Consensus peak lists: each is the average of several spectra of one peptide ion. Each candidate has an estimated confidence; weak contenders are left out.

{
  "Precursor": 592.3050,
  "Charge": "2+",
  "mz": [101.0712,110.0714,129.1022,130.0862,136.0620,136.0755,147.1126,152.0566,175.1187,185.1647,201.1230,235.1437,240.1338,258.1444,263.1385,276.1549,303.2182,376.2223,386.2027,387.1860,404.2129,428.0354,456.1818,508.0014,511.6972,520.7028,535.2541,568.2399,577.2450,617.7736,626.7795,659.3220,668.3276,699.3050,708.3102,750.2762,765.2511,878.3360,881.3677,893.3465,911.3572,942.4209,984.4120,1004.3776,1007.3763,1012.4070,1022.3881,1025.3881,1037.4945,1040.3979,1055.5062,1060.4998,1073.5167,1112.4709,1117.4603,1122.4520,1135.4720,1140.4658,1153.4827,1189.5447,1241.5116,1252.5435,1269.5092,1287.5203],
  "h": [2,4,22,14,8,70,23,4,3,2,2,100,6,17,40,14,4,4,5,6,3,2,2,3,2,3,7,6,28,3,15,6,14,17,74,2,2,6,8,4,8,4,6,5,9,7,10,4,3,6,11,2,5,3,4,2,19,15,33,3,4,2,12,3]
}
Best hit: YVLEKM[+15.9949]QEK, secure, 99%
Molecular formula: C52H86N12O17S
Calculated monoisotopic mass: 1182.5955 Da
Matched intensity: 44%
Backbone bonds with an ion: 5 of 8
Ions assigned:
mz,ion
101.07,imm Q
129.10,y1-H2O
130.09,y1-NH3
136.08,imm Y
147.11,y1
235.14,a2
258.14,y2-H2O
263.14,b2
276.15,y2
376.22,b3
386.20,y3-H2O
387.19,y3-NH3
404.21,y3
1037.49,b8

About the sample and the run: The biological material was derived from Escherichia coli. The fragmentation method was HCD.